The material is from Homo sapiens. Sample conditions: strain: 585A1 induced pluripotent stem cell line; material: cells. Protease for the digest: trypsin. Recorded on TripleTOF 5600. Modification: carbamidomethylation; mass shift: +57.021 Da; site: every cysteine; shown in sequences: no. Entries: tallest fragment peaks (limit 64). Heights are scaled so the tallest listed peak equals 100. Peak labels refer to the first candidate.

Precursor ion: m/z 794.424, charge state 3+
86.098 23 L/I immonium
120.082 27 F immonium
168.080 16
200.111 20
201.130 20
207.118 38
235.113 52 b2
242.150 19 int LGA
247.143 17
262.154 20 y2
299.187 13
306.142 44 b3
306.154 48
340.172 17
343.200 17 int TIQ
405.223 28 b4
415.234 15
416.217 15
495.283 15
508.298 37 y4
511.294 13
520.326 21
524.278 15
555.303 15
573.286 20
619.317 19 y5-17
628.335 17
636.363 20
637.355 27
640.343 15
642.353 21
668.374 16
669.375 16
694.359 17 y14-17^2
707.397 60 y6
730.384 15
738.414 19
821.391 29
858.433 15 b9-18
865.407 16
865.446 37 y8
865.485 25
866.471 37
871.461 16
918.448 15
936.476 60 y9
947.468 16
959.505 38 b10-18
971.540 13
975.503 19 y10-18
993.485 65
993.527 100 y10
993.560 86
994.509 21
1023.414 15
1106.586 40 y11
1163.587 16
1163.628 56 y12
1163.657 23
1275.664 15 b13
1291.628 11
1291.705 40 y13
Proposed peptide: SFAVGTLAETIQGLGAASAQFVSR
Certainty: probable
Not ruled out: none in contention
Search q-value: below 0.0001; Protein match: Importin-4 (IPO4, Q8TEX9); Location: 876-899